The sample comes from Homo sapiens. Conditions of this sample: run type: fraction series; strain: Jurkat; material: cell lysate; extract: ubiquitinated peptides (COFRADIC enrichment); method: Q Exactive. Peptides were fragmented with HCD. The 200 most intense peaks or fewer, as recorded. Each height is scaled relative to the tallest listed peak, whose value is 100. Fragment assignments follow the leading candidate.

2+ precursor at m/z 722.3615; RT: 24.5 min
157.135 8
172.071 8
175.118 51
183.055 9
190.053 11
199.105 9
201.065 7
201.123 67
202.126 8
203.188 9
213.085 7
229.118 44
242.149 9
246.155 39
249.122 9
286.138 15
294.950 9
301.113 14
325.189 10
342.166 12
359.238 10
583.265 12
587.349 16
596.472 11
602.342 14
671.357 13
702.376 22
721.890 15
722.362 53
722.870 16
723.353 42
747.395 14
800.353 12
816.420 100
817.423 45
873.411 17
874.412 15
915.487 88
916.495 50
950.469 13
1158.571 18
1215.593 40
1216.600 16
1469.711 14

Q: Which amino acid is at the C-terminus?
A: Arginine (R)

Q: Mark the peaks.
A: int(GN) (172.071), y(1) (175.118), a(2) (201.123), a(2)+i (202.126), b(2) (229.118), y(2) (246.155), b(3) (286.138), int(GNE) (301.113), y(3) (359.238), y(5) (587.349), y(6) (702.376), y(7) (816.420), y(7)+i (817.423), y(8) (915.487), y(8)+i (916.495), y(10) (1158.571), y(11) (1215.593), y(11)+i (1216.600)

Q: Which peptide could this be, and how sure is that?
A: {"DLGNEVNDDILAR": "very likely"}

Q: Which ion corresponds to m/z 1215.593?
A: Peak at m/z 1215.593, assigned y(11): the last 11 residues (GNEVNDDILAR), charge 1+.

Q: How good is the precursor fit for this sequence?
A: The theoretical value, m/z 722.3573, yields a relative error of +5.8 ppm.